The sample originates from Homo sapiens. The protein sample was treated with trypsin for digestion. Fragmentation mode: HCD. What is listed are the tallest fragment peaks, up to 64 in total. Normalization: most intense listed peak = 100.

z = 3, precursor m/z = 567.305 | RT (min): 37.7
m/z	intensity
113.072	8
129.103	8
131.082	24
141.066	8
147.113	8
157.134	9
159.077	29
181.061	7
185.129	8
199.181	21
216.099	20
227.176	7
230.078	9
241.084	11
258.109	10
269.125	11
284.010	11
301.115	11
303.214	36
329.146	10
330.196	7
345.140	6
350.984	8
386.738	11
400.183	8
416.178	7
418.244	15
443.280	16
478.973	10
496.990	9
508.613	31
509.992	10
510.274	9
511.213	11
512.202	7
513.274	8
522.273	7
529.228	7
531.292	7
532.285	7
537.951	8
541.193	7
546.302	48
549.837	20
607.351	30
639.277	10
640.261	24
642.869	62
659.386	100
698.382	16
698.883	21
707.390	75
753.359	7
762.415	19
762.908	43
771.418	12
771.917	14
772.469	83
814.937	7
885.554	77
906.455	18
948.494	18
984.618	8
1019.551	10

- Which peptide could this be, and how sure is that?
  1. ASQEADNVLILQDRK, high, 99%

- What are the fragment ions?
    147.113 y1+
  303.214 y2+
  418.244 y3+
  546.302 y4+
  659.386 y5+
  330.196 y5++
  772.469 y6+
  386.738 y6++
  885.554 y7+
  443.280 y7++
  984.618 y8+
  549.837 y9++
  607.351 y10++
  642.869 y11++
  707.390 y12++
  771.418 y13++
  814.937 y14++
  159.077 b2+
  416.178 b4+
  129.103 y1-H2O+
  698.382 y12-H2O++
  698.883 y12-NH3++
  762.415 y13-H2O++
  762.908 y13-NH3++
  141.066 b2-H2O+
  269.125 b3-H2O+
  131.082 a2+
  199.181 internal LI-CO
  216.099 internal SQ
  227.176 internal LI
  230.078 internal DN
  258.109 internal QE
  301.115 internal ADN
  329.146 internal QEA
  345.140 internal SQE
  400.183 internal ADNV
  771.917 y13++ isotope

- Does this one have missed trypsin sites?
  1, after R14.

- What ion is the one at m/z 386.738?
  Peak at m/z 386.738, assigned y6++: the last 6 residues (ILQDRK), charge 2+.

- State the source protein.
  Twinkle mtDNA helicase (TWNK, Q96RR1), residues 579 to 593.

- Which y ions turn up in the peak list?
  y1, y2, y3, y4, y5, y6, y7, y8, y9, y10, y11, y12, y13 and y14.